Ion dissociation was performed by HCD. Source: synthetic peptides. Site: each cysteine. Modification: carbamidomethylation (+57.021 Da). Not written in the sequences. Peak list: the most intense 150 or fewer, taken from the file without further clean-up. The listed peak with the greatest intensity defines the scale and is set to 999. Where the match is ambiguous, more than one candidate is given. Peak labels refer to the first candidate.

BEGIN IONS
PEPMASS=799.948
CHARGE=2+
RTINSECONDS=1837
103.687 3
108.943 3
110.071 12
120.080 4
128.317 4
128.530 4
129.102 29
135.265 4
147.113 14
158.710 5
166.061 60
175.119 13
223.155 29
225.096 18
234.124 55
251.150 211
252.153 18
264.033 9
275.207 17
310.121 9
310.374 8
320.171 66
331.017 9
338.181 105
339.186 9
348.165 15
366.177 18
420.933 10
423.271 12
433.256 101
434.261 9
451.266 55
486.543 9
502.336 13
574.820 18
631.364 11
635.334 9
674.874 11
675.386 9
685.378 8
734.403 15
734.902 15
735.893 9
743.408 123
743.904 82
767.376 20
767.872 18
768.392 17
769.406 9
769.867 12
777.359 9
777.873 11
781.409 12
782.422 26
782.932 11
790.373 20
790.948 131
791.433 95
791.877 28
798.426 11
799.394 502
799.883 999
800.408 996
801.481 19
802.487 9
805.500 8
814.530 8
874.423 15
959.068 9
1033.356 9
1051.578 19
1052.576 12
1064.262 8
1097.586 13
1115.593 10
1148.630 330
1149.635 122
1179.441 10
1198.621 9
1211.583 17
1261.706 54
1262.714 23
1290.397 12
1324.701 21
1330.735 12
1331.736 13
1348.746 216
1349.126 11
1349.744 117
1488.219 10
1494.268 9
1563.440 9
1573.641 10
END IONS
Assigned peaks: y1 +K (147.11) | y2 +K (275.21) | y4 +NL (502.34) | y9 (1051.58) | y10 +P (1148.63) | y10(2+) (574.82) | y11 +L (1261.71) | y11(2+) (631.36) | y12 +S (1348.75) | y12(2+) (674.87) | y13(2+) +H (743.41) | b2 +IH (251.15) | b3 +S (338.18) | b4 +L (451.27) | b12 (1324.70) | y1-H2O (129.10) | y12-H2O (1330.74) | y12-NH3 (1331.74) | y13-H2O(2+) (734.40) | y13-NH3(2+) (734.90) | b3-H2O (320.17) | b4-H2O (433.26) | a2 (223.16) | a4 (423.27) | parent-H2O(2+) (790.95) | parent-NH3(2+) (791.43) | internal-HS (225.10) | Imm-H (110.07) | b2+i (252.15) | b3+i (339.19) | b4-H2O+i (434.26) | y13(2+)+i (743.90) | y9+i (1052.58) | y10+i (1149.64) | y11+i (1262.71) | y12+i (1349.74)
Rank 1: IHSLPSYGLENLKK
Probability: 99%
Also possible: none
Mods: none; Chemical formula: C73H119N19O21; Share of listed intensity explained: 40%; Cleavages seen: 8 of 13; Measured neutral mass: 1597.881 Da